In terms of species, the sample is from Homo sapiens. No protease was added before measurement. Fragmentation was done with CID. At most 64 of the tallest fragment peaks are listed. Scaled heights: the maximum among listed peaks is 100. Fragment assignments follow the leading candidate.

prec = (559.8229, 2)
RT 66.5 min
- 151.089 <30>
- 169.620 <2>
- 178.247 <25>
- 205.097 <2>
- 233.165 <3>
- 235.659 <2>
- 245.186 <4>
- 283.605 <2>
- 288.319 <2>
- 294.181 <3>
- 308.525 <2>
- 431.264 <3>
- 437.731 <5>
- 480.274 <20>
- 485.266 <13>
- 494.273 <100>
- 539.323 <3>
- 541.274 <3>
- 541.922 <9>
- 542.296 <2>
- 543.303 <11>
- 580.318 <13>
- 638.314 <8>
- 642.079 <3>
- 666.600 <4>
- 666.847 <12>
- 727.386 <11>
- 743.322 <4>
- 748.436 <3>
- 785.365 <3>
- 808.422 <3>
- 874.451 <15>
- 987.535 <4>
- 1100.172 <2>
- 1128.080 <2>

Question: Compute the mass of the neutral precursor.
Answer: The value is 1117.631 Da, the product of (m/z − 1.00728) and 2.

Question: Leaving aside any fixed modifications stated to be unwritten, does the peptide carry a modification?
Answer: Modifications to report: none.

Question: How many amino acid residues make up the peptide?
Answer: 9 residues long.

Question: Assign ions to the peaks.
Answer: 245.19 -> y2, 437.73 -> b7^2+, 485.27 -> b8-18^2+, 494.27 -> b8^2+, 539.32 -> y4, 580.32 -> b5, 727.39 -> b6, 874.45 -> b7, 987.54 -> b8

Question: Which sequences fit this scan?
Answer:
- KTNHVFFLL | fairly confident, 90%

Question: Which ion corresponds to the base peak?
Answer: m/z: 494.273 | Ion: b8^2+ | Description: the first 8 residues (KTNHVFFL), charge 2+

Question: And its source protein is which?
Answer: Acyl-CoA 6-desaturase (FADS2, O95864), residues 127 to 135.

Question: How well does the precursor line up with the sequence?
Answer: That is an error of +2.5 ppm, since the calculated m/z is 559.8215.

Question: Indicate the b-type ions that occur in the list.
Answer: b5, b6, b7 and b8.